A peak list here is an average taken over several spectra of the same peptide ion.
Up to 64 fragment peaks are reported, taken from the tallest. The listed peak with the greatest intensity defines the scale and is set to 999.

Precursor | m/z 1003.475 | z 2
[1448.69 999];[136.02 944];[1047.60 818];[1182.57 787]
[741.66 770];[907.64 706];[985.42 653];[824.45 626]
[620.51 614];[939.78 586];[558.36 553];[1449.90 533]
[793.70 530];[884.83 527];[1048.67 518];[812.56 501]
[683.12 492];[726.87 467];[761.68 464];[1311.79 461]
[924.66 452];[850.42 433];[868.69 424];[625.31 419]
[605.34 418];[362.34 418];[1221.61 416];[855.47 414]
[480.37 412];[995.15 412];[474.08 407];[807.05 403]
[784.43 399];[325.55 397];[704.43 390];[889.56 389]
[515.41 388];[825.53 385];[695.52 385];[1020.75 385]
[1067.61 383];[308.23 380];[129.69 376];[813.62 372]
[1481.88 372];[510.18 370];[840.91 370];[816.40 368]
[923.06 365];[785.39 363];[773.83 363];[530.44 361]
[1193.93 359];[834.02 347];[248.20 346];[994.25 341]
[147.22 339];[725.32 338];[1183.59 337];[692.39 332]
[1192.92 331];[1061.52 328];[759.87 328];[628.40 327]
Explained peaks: 147.22 [y1 +K] | 248.20 [y2 +T] | 362.34 [y3 +N] | 824.45 [y7] | 1311.79 [y11] | 1448.69 [y12 +H] | 793.70 [y13^2 +H] | 308.23 [b3 +SGY] | 558.36 [b5 +IH] | 695.52 [b6 +H] | 855.47 [b7 +C(cam)] | 1067.61 [b9 +LV] | 1182.57 [b10 +D] | 1221.61 [b11-H2O] | 994.25 [parent-H2O^2] | 136.02 [Imm-Y] | 825.53 [y7+i] | 1183.59 [b10+i]
Rank 1: SGYIHHC(cam)LVDGLEYNTK
P(correct): 99%
Not ruled out: nothing close
PTMs: carbamidomethylation on C7
Calculated mass: 2004.9364 Da
Bond coverage: 10 of 16

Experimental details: The origin of the sample is Zea mays. Fragmentation = HCD. Low-resolution MS/MS; allow 0.5 m/z on fragment masses.